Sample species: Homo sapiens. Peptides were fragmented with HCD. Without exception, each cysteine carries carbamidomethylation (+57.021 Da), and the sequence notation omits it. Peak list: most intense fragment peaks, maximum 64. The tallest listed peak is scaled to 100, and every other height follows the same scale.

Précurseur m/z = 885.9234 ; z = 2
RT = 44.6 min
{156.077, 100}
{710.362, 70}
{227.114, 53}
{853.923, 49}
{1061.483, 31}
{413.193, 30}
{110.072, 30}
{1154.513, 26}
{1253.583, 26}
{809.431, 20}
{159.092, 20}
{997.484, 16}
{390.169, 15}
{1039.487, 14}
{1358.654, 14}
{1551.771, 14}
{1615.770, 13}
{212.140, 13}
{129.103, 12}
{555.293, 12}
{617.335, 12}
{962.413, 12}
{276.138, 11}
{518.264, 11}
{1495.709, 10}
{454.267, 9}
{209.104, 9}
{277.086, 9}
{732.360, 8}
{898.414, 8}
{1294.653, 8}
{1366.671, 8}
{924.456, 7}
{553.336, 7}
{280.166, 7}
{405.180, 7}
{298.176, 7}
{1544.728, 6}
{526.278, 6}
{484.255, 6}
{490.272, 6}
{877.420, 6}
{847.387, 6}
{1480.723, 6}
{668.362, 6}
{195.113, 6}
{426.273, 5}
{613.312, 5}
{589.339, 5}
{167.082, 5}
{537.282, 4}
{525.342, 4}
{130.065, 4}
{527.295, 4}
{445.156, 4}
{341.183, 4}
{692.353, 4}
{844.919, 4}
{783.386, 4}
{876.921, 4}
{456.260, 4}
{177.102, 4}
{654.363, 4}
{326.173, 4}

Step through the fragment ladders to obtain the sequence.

The precursor at m/z 885.9234 with charge 2+ has a neutral mass of 1769.832 Da.

y-ion series, C-terminus onward, starting at 19.018 (water plus a proton):
y1 156.077: +137.059 = H
y2 227.114: +71.037 = A
y3 413.193: +186.079 = W
y4 526.278: +113.085 = L/I
y5 613.312: +87.034 = S
y6 710.362: +97.050 = P
y7 809.431: +99.069 = V
y8 924.456: +115.025 = D
y9 1039.487: +115.031 = D
y10 1154.513: +115.026 = D
y11 1253.583: +99.070 = V
y12 1366.671: +113.088 = L/I
y13 1495.709: +129.038 = E
From the last y ion to the intact peptide (MH+): 275.13 = perhaps F + Q, or K + M(+15.99) (order unknown)

The b series goes from the N-terminus, and its starting value is a proton (1.007):
b2 276.138: +275.131 = perhaps F + Q, or K + M(+15.99) (order unknown)
b3 405.180: +129.042 = E
b4 518.264: +113.084 = L/I
b5 617.335: +99.071 = V
b6 732.360: +115.025 = D
b7 847.387: +115.027 = D
b8 962.413: +115.026 = D
b9 1061.483: +99.070 = V
b ion 1358.654: +297.171 = a gap, not read here
b ion 1544.728: +186.074 = W
b ion 1615.770: +71.042 = A
Remainder from the last b ion to MH+ minus water: 137.06 = H

That gives <275.131>ELVDDDVPSLWAH; these steps do not settle the rest. L stands for leucine or isoleucine, which have the same mass.

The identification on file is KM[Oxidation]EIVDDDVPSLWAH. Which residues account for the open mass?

275.131: KM[Oxidation], 275.130 by calculation
Its calculated mass is 1769.829 Da, and the precursor gives 1769.832.

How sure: 99%
Interpreted peaks: {"Imm-H": 110.072, "y1": 156.077, "Imm-W": 159.092, "y2-H2O": 209.104, "b2-CH4SO": 212.140, "y2": 227.114, "b2": 276.138, "M[Oxidation]E internal": 277.086, "PSL-H2O internal": 280.166, "PSL internal": 298.176, "b3-CH4SO": 341.183, "M[Oxidation]EI internal": 390.169, "b3": 405.180, "y3": 413.193, "VDDD internal": 445.156, "b4-CH4SO": 454.267, "PSLW internal": 484.255, "a4": 490.272, "b4": 518.264, "y4": 526.278, "b5-CH4SO": 553.336, "PSLWA internal": 555.293, "a5": 589.339, "y5": 613.312, "b5": 617.335, "b6-CH4SO": 668.362, "y6-H2O": 692.353, "y6": 710.362, "b6": 732.360, "b7-CH4SO": 783.386, "y7": 809.431, "b7": 847.387, "parent-CH4SO^2+": 853.923, "parent-H2O^2+": 876.921, "parent-H2O^2+ M+1": 877.420, "b8-CH4SO": 898.414, "y8": 924.456, "b8": 962.413, "b9-CH4SO": 997.484, "y9": 1039.487, "b9": 1061.483, "y10": 1154.513, "y11": 1253.583, "b12-CH4SO": 1294.653, "b12": 1358.654, "y12": 1366.671, "y13": 1495.709, "b13": 1544.728, "b14-CH4SO": 1551.771, "b14": 1615.770}